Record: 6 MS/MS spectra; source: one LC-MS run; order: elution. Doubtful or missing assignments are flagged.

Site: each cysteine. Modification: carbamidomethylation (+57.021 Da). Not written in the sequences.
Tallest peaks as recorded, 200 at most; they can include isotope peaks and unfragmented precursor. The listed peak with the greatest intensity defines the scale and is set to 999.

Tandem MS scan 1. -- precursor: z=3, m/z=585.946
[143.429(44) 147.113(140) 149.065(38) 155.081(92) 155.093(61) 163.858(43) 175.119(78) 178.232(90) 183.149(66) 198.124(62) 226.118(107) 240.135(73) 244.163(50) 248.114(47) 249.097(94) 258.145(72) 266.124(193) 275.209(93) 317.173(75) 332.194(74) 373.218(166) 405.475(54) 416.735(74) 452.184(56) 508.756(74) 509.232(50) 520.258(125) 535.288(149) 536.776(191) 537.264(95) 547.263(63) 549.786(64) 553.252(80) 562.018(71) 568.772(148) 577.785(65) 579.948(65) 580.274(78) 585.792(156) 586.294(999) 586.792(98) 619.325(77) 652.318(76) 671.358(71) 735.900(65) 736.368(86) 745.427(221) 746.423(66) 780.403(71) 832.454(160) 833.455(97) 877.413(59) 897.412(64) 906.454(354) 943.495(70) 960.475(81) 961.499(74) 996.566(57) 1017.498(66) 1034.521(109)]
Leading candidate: EVKSS[+79.9663]PSESPLMEKK, 55% or EVKS[+79.9663]SPSESPLMEKK, 20% or EVKSSPS[+79.9663]ESPLMEKK, 15%
Localization is not certain.
Fragment ions (best match): y1+ = 147.113; y2+ = 275.209; y6++ = 373.218; y7++ = 416.735; y4+ = 535.288; p-H2O+++ = 579.948; p-NH3+++ = 580.274; y6+ = 745.427; y7+ = 832.454; y7+ 13C = 833.455; y8-H2O+ = 943.495; y8+ = 961.499

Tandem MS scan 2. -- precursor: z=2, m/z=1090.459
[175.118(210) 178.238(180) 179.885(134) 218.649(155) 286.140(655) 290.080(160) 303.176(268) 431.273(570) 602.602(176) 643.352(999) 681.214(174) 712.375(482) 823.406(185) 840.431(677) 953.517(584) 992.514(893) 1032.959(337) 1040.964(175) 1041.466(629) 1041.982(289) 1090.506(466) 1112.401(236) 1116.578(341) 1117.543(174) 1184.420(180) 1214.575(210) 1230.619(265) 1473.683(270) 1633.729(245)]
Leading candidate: VADYCENNYIQS[+79.9663]PDKQR, 99%
Fragment ions: y1+ = 175.118; b3+ = 286.140; internal CE = 290.080; y2+ = 303.176; y3+ = 431.273; y5+ = 643.352; y6-H3PO4+ = 712.375; y7-H3PO4+ = 840.431; y8-H3PO4+ = 953.517; p-H3PO4++ = 1041.466; b9-NH3+ = 1112.401; y9-H3PO4+ = 1116.578; y10-H3PO4+ = 1230.619; y13-H3PO4+ = 1633.729

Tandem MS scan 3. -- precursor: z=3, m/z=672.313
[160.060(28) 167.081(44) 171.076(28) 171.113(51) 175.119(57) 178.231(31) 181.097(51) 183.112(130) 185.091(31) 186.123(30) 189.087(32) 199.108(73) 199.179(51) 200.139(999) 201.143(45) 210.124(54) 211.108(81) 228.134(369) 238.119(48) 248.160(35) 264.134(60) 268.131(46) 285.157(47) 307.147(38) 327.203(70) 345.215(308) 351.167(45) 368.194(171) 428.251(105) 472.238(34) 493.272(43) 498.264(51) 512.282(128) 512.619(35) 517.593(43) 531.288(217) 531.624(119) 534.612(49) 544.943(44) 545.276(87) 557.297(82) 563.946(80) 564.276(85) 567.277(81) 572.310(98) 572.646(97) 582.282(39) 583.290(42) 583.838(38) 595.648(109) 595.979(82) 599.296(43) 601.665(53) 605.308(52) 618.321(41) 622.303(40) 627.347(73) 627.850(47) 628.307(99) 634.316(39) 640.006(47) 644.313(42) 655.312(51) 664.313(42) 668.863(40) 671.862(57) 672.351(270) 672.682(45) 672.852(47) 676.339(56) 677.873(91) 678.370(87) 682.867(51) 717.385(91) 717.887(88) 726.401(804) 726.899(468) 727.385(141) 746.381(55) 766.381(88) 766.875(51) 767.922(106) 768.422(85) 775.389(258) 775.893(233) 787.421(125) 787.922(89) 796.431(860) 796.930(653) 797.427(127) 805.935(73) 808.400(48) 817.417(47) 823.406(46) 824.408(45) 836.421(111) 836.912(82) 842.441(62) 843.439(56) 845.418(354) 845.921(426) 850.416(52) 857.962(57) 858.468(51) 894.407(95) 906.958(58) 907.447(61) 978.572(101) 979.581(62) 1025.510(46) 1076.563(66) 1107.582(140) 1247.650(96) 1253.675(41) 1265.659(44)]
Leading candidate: NLGT[+79.9663]PTSSTPRPSIT[+79.9663]PTK, 90% or NLGT[+79.9663]PTSSTPRPS[+79.9663]ITPTK, 5%
Localization is not certain.
Fragment ions (best match): internal PS-H2O = 167.081; internal TS-H2O = 171.076; internal LG = 171.113; internal PT-H2O = 181.097; internal PS = 185.091; internal TS = 189.087; internal PT = 199.108; a2+ = 200.139; a2+ 13C = 201.143; b2-H2O+ = 210.124; b2-NH3+ = 211.108; b2+ = 228.134; y2+ = 248.160; b3-NH3+ = 268.131; b3+ = 285.157; y3-H2O+ = 327.203; y3+ = 345.215; b4-H3PO4+ = 368.194; y4-H3PO4+ = 428.251; y11-H3PO4++ = 583.838; y12-H3PO4++ = 627.347; y12-H3PO4++ 13C = 627.850; y12++ = 676.339; y13-H3PO4++ = 677.873; y13-H3PO4++ 13C = 678.370; y14-H3PO4++ = 726.401; y14-H3PO4++ 13C = 726.899; y14-H2O++ = 766.381; y14-H2O++ 13C = 766.875; y14++ = 775.389; y14++ 13C = 775.893; y7+ = 823.406; y7+ 13C = 824.408; y16-H3PO4++ = 845.418; y16-H3PO4++ 13C = 845.921; y16++ = 894.407; y9-H3PO4+ = 978.572; y9-H3PO4+ 13C = 979.581; y9+ = 1076.563

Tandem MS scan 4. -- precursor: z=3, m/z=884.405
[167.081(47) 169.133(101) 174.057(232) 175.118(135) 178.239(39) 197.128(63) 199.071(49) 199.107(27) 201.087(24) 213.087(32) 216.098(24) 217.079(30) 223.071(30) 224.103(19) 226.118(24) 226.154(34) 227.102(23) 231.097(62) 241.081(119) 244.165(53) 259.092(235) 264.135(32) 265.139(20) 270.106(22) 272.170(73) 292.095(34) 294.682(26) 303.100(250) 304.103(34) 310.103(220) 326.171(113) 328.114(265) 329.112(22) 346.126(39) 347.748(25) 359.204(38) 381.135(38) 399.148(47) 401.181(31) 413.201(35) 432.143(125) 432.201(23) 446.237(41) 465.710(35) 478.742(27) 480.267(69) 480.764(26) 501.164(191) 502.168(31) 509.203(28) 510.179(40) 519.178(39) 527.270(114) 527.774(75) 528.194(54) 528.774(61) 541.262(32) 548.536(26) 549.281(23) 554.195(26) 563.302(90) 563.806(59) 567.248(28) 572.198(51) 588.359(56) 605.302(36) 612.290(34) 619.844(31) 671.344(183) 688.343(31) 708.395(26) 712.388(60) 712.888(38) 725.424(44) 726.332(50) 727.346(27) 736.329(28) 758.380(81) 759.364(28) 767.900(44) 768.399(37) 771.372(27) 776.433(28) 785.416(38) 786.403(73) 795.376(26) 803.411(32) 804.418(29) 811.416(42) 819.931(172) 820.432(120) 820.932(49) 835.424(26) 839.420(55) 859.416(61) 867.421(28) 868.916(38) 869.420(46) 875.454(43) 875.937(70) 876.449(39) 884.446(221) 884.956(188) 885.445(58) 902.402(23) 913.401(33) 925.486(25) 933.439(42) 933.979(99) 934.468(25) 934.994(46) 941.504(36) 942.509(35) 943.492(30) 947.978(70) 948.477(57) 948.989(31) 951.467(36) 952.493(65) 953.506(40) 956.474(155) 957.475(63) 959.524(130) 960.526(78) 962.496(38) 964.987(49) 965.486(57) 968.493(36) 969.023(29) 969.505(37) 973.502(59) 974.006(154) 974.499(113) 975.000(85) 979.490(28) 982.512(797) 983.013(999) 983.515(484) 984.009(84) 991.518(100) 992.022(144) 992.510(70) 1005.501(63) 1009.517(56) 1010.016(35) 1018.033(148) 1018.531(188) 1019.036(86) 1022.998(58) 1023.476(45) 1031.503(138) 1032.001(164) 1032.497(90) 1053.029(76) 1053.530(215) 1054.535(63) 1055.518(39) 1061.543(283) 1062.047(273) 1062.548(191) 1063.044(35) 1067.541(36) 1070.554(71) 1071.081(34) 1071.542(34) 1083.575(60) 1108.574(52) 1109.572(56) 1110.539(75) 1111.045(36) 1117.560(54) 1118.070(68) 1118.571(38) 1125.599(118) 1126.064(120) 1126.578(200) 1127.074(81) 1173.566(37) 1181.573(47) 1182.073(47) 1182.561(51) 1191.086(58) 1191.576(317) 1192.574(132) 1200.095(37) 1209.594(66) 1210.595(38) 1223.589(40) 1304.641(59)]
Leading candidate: [+42.0106]-MEESAPVESQGQLPS[+79.9663]PHHGSLRR, 99%
Fragment ions: internal PV-CO = 169.133; b1+ = 174.057; y1+ = 175.118; internal PV = 197.128; internal ES-H2O = 199.071; internal SQ = 216.098; internal ES = 217.079; internal EE-CO = 231.097; internal EE-H2O = 241.081; internal EE = 259.092; y5++ = 294.682; b2+ = 303.100; b2+ 13C = 304.103; internal PVE = 326.171; internal EES-H2O = 328.114; internal EES = 346.126; internal PVES = 413.201; b3+ = 432.143; y8++ = 480.267; y8++ 13C = 480.764; b4-H2O+ = 501.164; b4-H2O+ 13C = 502.168; b4+ = 519.178; internal PVESQ = 541.262; y10-H3PO4++ = 563.302; y10-H3PO4++ 13C = 563.806; b5-H2O+ = 572.198; y5+ = 588.359; y10++ = 612.290; y11-H3PO4++ = 619.844; y6-NH3+ = 708.395; y13-H3PO4++ = 712.388; y13-H3PO4++ 13C = 712.888; y6+ = 725.424; y15-H3PO4++ = 819.931; y15-H3PO4++ 13C = 820.432; y15-H3PO4++ 13C2 = 820.932; y15++ = 868.916; y15++ 13C = 869.420; y16++ = 933.439; y17-H3PO4++ = 933.979; y8-H2O+ = 941.504; y8-H2O+ 13C = 942.509; y8+ = 959.524; y8+ 13C = 960.526; y18-H3PO4++ = 982.512; y18-H3PO4++ 13C = 983.013; y18-H3PO4++ 13C2 = 983.515; y18-H3PO4++ 13C3 = 984.009; y19-H3PO4++ = 1018.033; y19-H3PO4++ 13C = 1018.531; y19-H3PO4++ 13C2 = 1019.036; y18-NH3++ = 1022.998; y18++ = 1031.503; y18++ 13C = 1032.001; y18++ 13C2 = 1032.497; y20-H3PO4++ = 1061.543; y20-H3PO4++ 13C = 1062.047; y20-H3PO4++ 13C2 = 1062.548; y20-H3PO4++ 13C3 = 1063.044; y20++ = 1110.539; y20++ 13C = 1111.045; y10-H3PO4+ = 1125.599; y21-H3PO4++ = 1126.064; y10+ = 1223.589

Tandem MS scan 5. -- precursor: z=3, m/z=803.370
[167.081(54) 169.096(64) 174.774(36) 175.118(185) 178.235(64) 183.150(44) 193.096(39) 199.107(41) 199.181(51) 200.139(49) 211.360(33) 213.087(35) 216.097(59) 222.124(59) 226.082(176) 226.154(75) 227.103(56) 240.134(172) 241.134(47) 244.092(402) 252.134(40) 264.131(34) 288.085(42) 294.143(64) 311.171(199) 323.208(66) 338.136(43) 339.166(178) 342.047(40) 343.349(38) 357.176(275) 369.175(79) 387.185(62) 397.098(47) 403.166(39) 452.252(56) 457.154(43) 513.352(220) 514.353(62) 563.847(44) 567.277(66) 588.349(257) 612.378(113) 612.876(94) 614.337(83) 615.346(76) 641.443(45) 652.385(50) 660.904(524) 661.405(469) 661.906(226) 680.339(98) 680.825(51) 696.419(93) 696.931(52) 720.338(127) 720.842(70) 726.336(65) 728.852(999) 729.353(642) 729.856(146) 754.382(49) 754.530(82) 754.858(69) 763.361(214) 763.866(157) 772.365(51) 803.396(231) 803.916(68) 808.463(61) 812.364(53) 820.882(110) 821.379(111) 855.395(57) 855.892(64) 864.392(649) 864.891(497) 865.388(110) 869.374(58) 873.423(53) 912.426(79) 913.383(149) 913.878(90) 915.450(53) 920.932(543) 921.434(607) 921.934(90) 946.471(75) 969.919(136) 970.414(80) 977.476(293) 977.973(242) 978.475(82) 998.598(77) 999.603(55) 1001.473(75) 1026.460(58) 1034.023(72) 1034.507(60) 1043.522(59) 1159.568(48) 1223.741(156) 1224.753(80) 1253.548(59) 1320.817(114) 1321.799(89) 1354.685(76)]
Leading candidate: ENLLLSDS[+79.9663]PPCRENDAIQTR, 98%
Fragment ions: y1+ = 175.118; a2+ = 216.097; b2-H2O+ = 226.082; b2+ = 244.092; b3-H2O+ = 339.166; b3+ = 357.176; b4-H2O+ = 452.252; y5+ = 588.349; y12-NH3++ = 720.338; y12-NH3++ 13C = 720.842; y12++ = 728.852; y12++ 13C = 729.353; y12++ 13C2 = 729.856; y13-H3PO4++ = 763.361; y13-H3PO4++ 13C = 763.866; y13++ = 812.364; y14-H3PO4++ = 820.882; y14-H3PO4++ 13C = 821.379; y15-H3PO4++ = 864.392; y15-H3PO4++ 13C = 864.891; y15-H3PO4++ 13C2 = 865.388; y15++ = 913.383; y15++ 13C = 913.878; y16-H3PO4++ = 920.932; y16-H3PO4++ 13C = 921.434; y16-H3PO4++ 13C2 = 921.934; y8+ = 946.471; y16++ = 969.919; y16++ 13C = 970.414; y17-H3PO4++ = 977.476; y17-H3PO4++ 13C = 977.973; y17-H3PO4++ 13C2 = 978.475; y17++ = 1026.460; y18-H3PO4++ = 1034.023

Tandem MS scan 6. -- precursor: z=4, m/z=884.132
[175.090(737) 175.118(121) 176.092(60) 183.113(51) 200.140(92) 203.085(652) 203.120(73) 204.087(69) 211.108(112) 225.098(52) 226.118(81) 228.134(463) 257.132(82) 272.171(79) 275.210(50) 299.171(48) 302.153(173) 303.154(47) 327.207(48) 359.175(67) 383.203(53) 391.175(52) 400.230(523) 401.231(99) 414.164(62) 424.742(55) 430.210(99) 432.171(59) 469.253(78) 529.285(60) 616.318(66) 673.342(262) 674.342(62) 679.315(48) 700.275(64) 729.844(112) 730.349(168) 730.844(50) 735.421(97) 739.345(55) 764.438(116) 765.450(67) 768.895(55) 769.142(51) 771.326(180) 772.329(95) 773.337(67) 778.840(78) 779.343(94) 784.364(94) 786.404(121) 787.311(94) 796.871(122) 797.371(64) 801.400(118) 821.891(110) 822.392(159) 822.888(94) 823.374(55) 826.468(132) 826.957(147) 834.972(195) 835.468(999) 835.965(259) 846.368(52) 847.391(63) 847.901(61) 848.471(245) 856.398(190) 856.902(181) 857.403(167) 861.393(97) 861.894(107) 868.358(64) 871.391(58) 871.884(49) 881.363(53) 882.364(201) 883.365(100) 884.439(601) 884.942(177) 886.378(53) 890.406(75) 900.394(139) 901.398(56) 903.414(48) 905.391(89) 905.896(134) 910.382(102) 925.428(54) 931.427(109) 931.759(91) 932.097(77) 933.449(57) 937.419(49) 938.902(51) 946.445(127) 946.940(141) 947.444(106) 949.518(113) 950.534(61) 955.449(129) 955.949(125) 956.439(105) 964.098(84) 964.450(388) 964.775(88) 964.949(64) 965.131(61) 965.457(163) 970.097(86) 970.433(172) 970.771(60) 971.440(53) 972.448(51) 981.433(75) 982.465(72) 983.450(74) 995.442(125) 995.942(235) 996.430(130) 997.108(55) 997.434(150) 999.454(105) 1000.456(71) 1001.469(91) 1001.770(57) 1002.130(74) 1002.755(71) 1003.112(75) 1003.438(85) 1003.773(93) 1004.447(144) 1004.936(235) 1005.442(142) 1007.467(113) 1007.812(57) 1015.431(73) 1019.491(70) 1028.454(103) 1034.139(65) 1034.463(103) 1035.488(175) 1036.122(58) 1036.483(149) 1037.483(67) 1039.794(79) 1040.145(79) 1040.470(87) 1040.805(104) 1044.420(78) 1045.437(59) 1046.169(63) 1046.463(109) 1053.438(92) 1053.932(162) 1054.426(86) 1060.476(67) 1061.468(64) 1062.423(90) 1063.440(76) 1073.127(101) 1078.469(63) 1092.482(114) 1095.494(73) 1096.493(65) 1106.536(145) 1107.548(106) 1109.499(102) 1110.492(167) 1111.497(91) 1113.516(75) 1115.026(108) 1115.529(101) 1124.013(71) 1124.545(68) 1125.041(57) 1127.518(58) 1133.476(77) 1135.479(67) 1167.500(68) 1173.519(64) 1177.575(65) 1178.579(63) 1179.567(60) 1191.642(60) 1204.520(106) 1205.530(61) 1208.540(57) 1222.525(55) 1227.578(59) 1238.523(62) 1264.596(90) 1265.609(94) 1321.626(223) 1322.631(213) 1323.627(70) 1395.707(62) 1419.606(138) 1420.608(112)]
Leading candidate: AMVQVSDQTMHSIPTS[+79.9663]PSHGSAAAYQGFS[+79.9663]PQR, 95%
Fragment ions: a2+ = 175.090; y1+ = 175.118; a2+ 13C = 176.092; b2+ = 203.085; b2+ 13C = 204.087; b3+ = 302.153; b3+ 13C = 303.154; internal MVQ = 359.175; y3-NH3+ = 383.203; y3+ = 400.230; y3+ 13C = 401.231; b4+ = 430.210; internal SDQT = 432.171; y4-H3PO4+ = 469.253; b5+ = 529.285; b6+ = 616.318; y6-H3PO4+ = 673.342; y6-H3PO4+ 13C = 674.342; y14-H3PO4++ = 729.844; y14-H3PO4++ 13C = 730.349; y6+ = 771.326; y6+ 13C = 772.329; y6+ 13C2 = 773.337; y14++ = 778.840; y14++ 13C = 779.343; y7-H3PO4+ = 801.400; y16-H3PO4++ = 821.891; y16-H3PO4++ 13C = 822.392; y16-H3PO4++ 13C2 = 822.888; y7-H2O+ = 881.363; y7-NH3+ = 882.364; y7-NH3+ 13C = 883.365; y17-H3PO4++ = 905.391; y17-H3PO4++ 13C = 905.896; y8-H3PO4+ = 964.450; y19-H3PO4++ = 1004.447; y9-H3PO4+ = 1035.488; y9-H3PO4+ 13C = 1036.483; y9-H3PO4+ 13C2 = 1037.483; y8-H2O+ = 1044.420; b29+++ = 1045.437; y19++ = 1053.438; y19++ 13C = 1053.932; y19++ 13C2 = 1054.426; y8+ = 1062.423; y10-H3PO4+ = 1106.536; y10-H3PO4+ 13C = 1107.548; y9+ = 1133.476; y11-H3PO4+ = 1177.575; y11-H3PO4+ 13C = 1178.579; y10+ = 1204.520; y10+ 13C = 1205.530; y23-H3PO4++ = 1238.523; y12-H3PO4+ = 1264.596; y12-H3PO4+ 13C = 1265.609; y13-H3PO4+ = 1321.626; y13-H3PO4+ 13C = 1322.631; y13-H3PO4+ 13C2 = 1323.627; y13+ = 1419.606; y13+ 13C = 1420.608

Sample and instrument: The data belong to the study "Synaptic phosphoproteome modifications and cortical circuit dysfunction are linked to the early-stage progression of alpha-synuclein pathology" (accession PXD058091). This sample is of Mus musculus origin. Recorded for this sample: strain: C57; material: sensorimotor cortex homogenate; treatment: alpha-synuclein preformed fibrils; time: 3 months post-injection; extract: phosphopeptide enrichment (PolyMAC). The protein sample was treated with trypsin for digestion. Spectra were acquired by HCD fragmentation; the instrument was Orbitrap Fusion Lumos.